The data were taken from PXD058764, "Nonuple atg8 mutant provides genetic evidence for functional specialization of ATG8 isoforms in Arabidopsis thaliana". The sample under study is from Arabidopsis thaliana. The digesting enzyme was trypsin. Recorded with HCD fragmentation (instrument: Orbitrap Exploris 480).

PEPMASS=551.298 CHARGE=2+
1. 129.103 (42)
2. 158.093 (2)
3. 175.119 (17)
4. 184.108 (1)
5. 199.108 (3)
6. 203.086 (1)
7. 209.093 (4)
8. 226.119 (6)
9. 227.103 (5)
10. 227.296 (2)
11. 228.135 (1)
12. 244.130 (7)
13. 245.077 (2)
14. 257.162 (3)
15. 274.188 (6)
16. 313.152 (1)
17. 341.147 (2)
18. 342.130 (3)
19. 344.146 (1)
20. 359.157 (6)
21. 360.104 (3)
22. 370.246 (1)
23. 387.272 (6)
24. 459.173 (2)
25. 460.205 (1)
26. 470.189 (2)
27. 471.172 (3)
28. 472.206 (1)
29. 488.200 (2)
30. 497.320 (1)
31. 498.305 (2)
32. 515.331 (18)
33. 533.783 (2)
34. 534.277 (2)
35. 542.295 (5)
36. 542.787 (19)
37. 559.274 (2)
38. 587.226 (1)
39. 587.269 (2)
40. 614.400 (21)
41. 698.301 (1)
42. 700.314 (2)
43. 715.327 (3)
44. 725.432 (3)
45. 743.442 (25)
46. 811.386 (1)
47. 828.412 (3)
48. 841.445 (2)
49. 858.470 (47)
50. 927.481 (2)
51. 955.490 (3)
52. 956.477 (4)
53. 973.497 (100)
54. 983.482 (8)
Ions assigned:
158.093: y1-17
175.119: y1
226.119: b2-18
227.103: b2-17
228.135: internal VQ
244.130: b2
245.077: internal DE
257.162: y2-17
274.188: y2
341.147: b3-18
342.130: b3-17
344.146: internal DEV
359.157: b3
360.104: internal DDE
370.246: y3-17
387.272: y3
459.173: internal DDEV
460.205: a4
470.189: b4-18
471.172: b4-17
472.206: internal DEVQ
488.200: b4
497.320: y4-18
498.305: y4-17
515.331: y4
542.295: prec-18^2
542.787: prec-17^2
559.274: a5
587.269: b5
614.400: y5
698.301: b6-17
715.327: b6
725.432: y6-18
743.442: y6
811.386: b7-17
828.412: b7
841.445: y7-17
858.470: y7
927.481: b8
955.490: y8-18
956.477: y8-17
973.497: y8
Candidates, best first:
- KDDEVQIVR (secure)
Elemental formula: C46H80N14O17
Matched intensity: 83%
Bonds covered: 8 of 8
From protein: Large ribosomal subunit protein uL24z (RPL26A, P51414)
Position in protein: 51-59
Species: Arabidopsis thaliana